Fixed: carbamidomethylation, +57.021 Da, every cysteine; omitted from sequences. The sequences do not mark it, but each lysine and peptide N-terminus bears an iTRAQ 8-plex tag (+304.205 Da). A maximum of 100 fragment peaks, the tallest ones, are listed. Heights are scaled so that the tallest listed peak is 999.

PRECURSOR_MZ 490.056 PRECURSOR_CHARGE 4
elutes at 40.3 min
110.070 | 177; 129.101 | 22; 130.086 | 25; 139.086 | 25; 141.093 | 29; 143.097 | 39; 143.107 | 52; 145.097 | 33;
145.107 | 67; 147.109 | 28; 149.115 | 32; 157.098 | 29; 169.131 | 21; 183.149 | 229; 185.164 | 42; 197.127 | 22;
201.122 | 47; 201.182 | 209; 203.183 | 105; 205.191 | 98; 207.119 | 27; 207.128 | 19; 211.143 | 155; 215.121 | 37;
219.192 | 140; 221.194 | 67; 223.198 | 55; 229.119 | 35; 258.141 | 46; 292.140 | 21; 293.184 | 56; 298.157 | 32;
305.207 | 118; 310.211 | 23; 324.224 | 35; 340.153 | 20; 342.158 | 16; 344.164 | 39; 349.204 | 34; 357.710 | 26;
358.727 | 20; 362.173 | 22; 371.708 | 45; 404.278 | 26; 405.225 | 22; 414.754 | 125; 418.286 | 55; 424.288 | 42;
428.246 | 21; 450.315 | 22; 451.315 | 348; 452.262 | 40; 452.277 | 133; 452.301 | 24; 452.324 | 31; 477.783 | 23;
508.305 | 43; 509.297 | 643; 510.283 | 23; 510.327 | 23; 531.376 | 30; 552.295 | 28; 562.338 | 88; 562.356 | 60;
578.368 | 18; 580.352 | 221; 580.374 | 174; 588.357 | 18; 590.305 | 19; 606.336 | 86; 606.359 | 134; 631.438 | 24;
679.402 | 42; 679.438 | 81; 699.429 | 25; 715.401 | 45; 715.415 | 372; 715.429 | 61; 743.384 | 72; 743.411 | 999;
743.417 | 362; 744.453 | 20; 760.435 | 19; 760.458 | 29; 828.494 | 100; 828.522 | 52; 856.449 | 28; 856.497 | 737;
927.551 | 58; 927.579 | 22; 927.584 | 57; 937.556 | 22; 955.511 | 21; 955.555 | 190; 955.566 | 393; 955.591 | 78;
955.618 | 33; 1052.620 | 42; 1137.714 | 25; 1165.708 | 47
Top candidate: FGPHLVPILVEK 0.99
Monoisotopic mass: 1956.2022 Da
Bonds covered: 11 of 11
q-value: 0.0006
Taxon: Felis catus
Precursor neutral mass: 1956.195 Da
Fragment assignments: [(110.070, "H immonium"), (292.140, "internal GPH"), (310.211, "internal LVP"), (405.225, "internal GPHL"), (424.288, "a1"), (451.315, "y1"), (452.277, "b1"), (509.297, "b2"), (562.356, "y2-H2O"), (578.368, "a3"), (580.352, "y2"), (606.359, "b3"), (679.438, "y3"), (715.415, "a4"), (743.417, "b4"), (744.453, "y11-H2O++"), (856.497, "b5"), (937.556, "b6-H2O"), (955.566, "b6"), (1052.620, "b7"), (1137.714, "a8"), (1165.708, "b8")]

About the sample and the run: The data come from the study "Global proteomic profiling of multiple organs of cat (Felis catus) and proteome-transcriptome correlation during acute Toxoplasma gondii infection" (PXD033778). The material is from Felis catus. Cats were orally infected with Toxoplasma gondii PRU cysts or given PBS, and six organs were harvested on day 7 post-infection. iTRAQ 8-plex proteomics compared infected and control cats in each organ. The sample: time: 7 days post-infection. Digested with trypsin. Instrument: TripleTOF 5600.